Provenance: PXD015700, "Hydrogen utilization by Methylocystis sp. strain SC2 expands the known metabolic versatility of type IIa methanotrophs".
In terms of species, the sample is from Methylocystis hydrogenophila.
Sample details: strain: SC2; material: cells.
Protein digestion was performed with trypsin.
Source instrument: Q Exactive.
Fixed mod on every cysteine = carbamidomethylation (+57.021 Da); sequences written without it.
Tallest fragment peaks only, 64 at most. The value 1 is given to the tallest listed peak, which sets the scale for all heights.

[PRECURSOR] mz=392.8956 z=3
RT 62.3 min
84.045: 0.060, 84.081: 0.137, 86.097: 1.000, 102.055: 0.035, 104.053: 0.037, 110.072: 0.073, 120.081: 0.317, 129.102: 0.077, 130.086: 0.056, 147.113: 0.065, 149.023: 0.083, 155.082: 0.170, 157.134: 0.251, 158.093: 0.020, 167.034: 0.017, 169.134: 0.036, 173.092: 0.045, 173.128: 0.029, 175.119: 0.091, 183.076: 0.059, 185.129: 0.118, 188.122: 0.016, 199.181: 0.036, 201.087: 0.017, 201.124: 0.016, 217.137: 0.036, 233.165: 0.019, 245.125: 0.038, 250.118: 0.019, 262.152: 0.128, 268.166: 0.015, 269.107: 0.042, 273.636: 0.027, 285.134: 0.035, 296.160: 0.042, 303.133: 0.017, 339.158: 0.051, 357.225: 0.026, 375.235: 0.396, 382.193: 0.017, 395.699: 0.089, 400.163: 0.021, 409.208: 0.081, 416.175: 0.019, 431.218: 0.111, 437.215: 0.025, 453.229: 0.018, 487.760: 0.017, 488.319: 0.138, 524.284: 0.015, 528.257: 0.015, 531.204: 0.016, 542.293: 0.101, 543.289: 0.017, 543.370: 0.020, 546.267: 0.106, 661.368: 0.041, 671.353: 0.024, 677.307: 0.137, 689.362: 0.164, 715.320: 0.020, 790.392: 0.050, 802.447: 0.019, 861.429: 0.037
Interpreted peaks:
84.045 → imm. E-H2O
84.081 → imm. K-NH3
86.097 → imm. L/I
102.055 → imm. E
120.081 → imm. F
158.093 → y1-NH3
173.128 → internal-LS-CO
175.119 → y1
188.122 → y3²⁺
201.124 → internal-LS
245.125 → y2-NH3
262.152 → y2
357.225 → y3-H2O
375.235 → y3
488.319 → y4
524.284 → b6-H2O
542.293 → b6
661.368 → a7
671.353 → b7-H2O
689.362 → b7
802.447 → b8
Interpretation: KGELGGFILSR (0.99)
PTMs: none | Chemical formula: C53H89N15O15 | Calculated monoisotopic mass: 1175.6663 Da | Matched intensity: 55% | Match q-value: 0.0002